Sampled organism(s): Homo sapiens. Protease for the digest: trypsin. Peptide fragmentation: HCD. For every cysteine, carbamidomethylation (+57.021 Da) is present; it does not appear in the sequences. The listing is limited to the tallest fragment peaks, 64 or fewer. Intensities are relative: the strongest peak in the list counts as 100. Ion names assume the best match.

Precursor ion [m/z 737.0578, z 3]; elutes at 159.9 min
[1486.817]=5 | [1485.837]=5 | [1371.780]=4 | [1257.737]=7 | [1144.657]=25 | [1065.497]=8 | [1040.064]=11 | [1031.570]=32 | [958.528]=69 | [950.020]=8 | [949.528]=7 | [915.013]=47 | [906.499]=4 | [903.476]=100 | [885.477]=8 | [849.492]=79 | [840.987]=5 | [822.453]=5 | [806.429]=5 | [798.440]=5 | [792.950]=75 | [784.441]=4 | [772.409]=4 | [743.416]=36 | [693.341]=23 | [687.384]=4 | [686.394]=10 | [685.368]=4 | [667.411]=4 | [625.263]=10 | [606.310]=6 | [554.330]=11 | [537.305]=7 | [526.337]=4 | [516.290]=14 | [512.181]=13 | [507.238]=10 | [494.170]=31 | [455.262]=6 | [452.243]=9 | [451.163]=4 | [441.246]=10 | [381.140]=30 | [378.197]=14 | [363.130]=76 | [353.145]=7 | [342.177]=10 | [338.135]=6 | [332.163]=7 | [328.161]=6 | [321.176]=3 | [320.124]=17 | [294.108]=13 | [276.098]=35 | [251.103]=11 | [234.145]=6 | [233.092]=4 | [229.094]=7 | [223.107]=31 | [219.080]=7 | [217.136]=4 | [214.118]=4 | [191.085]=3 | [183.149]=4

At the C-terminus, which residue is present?
Lysine, K.

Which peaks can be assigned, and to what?
234.145 [y2+], 321.176 [y3+], 378.197 [y4+], 507.238 [y5+], 606.310 [y6+], 693.341 [y7+], 806.429 [y8+], 903.476 [y9+], 452.243 [y9++], 1031.570 [y10+], 516.290 [y10++], 1144.657 [y11+], 1257.737 [y12+], 1371.780 [y13+], 686.394 [y13++], 1485.837 [y14+], 743.416 [y14++], 792.950 [y15++], 849.492 [y16++], 915.013 [y17++], 958.528 [y18++], 1040.064 [y19++], 294.108 [b2+], 381.140 [b3+], 512.181 [b4+], 625.263 [b5+], 1065.497 [b9+], 784.441 [y15-NH3++], 906.499 [y17-NH3++], 949.528 [y18-H2O++], 950.020 [y18-NH3++], 276.098 [b2-H2O+], 363.130 [b3-H2O+], 494.170 [b4-H2O+], 353.145 [a3+], 191.085 [int. SM-CO], 214.118 [int. VN], 219.080 [int. SM], 223.107 [int. YS-CO], 229.094 [int. NN], 233.092 [int. YS-H2O], 251.103 [int. YS], 328.161 [int. VNN], 332.163 [int. SMI], 342.177 [int. NNL], 441.246 [int. IVNN], 455.262 [int. NNLL]

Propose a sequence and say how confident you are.
- [Carbamyl]-SYSMIVNNLLKPISVEGSSK [confident]

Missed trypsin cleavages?
None.

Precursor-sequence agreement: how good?
Calculated m/z 737.0559 implies an error of +2.5 ppm.

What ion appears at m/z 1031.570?
mz=1031.570; ion=y10+; description=the last 10 residues (KPISVEGSSK), charge 1+